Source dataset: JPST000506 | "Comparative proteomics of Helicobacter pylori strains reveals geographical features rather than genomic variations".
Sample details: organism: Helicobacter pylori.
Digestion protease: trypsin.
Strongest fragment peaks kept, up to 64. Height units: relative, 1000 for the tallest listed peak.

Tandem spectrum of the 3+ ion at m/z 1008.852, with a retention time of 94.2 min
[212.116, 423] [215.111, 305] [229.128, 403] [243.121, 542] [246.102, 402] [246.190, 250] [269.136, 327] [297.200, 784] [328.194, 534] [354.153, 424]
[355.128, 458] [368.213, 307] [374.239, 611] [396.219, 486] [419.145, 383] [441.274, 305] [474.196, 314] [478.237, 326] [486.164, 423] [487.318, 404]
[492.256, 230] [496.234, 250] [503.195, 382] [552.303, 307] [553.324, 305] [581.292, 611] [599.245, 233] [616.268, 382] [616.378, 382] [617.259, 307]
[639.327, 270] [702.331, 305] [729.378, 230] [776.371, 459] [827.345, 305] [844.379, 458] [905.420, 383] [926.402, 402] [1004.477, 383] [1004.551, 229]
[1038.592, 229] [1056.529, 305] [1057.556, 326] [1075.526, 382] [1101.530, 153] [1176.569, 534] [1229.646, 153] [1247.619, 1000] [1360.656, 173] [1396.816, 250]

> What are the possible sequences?
MNQEILDVLIVGAGPGGIATAVEC[+57.0215]EIAGVK
Reliability: 99%

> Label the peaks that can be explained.
246.190 y2 | 374.239 y4 | 396.219 int(PGGIA) | 474.196 int(C[+57.0215]EIA) | 486.164 b4-NH3 | 487.318 y5 | 503.195 b4 | 599.245 b5-NH3 | 616.268 b5 | 616.378 y6 | 729.378 b6 | 776.371 y7 | 827.345 b7-NH3 | 844.379 b7 | 905.420 y8 | 926.402 b8-NH3 | 1004.477 y9 | 1056.529 b9 | 1057.556 y10-H2O | 1075.526 y10 | 1176.569 y11 | 1229.646 y12-H2O | 1247.619 y12 | 1360.656 y13

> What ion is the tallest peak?
The ion y12 gives the peak at m/z 1247.619; it corresponds to the last 12 residues (ATAVECEIAGVK), charge 1+.